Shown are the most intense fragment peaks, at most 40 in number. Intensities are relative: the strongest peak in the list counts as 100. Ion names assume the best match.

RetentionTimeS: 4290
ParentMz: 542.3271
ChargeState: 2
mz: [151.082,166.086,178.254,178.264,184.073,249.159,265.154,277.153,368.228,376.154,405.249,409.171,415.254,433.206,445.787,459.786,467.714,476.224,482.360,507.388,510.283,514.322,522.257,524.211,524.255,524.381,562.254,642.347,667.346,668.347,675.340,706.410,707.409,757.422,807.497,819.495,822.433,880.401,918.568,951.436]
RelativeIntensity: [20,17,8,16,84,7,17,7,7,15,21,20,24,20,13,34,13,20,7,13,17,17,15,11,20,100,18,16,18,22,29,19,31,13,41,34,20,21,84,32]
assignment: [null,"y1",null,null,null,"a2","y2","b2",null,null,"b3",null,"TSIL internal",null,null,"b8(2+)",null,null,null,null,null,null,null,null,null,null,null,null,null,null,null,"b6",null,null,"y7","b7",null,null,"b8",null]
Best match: IYKTSILVF 0.99
Modifications: none; Formula: C54H86N10O13; Precursor error: +1.9 ppm; Backbone bonds with an ion: 5 of 8; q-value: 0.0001; Source protein: Serine/threonine-protein kinase RIO1 (RIOK1, Q9BRS2); Order not shown by the fragments: I1-Y2, T4-I6

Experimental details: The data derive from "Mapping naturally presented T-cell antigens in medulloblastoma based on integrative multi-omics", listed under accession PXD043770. Source species: Homo sapiens. Recorded for this sample: material: brain tumor tissue; clinical group: medulloblastoma; extract: HLA class I immunoprecipitation (W6/32). The peptides were measured without protease digestion. Instrument = Orbitrap Fusion Lumos; fragmentation = CID.